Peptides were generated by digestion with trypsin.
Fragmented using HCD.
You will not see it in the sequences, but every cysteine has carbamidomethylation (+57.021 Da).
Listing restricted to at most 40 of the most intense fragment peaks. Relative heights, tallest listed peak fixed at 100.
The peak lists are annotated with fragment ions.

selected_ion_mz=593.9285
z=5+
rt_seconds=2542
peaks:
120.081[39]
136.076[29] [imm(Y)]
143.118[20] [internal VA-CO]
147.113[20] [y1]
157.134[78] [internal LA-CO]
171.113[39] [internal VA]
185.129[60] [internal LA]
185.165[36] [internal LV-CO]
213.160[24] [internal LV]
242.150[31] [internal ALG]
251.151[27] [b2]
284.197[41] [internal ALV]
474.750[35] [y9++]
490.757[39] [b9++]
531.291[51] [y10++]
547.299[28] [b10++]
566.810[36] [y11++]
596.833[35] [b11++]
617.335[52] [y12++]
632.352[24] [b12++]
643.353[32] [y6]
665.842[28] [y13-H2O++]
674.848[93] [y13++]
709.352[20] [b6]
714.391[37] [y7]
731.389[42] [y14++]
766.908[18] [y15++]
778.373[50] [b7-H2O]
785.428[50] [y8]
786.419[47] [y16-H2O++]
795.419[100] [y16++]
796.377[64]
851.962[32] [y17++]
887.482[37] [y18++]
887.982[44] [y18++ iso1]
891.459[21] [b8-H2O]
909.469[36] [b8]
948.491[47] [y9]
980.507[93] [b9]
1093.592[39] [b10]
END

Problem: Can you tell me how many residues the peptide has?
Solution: Peptide length = 29 residues.

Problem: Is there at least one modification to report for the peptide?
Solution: No modification to report.

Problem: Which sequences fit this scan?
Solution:
1. LHLETDSLALVALGALDTALYAAGSKSHK | 0.99

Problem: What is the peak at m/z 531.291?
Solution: For m/z 531.291, the assignment is y10++: the last 10 residues (LYAAGSKSHK), charge 2+.

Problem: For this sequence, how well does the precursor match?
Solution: The theoretical value, m/z 593.9257, yields a relative error of +4.7 ppm.